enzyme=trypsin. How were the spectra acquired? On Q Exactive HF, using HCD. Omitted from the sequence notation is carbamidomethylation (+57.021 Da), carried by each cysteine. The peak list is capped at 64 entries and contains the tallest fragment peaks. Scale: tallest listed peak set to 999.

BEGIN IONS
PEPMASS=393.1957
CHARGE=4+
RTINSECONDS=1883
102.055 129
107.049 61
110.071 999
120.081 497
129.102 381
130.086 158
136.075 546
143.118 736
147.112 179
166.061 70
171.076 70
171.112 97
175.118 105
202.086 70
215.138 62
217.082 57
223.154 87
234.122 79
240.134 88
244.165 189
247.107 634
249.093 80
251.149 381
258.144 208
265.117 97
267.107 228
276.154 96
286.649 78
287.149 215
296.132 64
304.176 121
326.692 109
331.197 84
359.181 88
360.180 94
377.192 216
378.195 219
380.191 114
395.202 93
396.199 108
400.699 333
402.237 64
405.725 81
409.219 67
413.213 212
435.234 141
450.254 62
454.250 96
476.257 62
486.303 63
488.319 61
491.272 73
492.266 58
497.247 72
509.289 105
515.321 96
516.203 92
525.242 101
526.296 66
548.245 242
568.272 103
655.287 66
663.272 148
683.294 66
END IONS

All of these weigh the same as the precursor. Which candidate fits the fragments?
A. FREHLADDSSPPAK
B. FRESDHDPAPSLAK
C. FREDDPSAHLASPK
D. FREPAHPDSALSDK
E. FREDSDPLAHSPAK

Option: C; peptide: FREDDPSAHLASPK. Compare the matched b and y ions: 2 for A, 3 for B, 11 for C, 2 for D and 4 for E.

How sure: confident
Fragment ions: 147.112 y1; 244.165 y2; 331.197 y3; 402.237 y4; 515.321 y5; 326.692 y6++; 405.725 y8++; 454.250 y9++; 304.176 b2; 548.245 b4; 663.272 b5; 129.102 y1-H2O; 130.086 y1-NH3; 287.149 b2-NH3; 655.287 b12-NH3++; 296.132 int SAH; 409.219 int SAHL; 516.203 int REDD; 102.055 imm(E); 110.071 imm(H); 120.081 imm(F)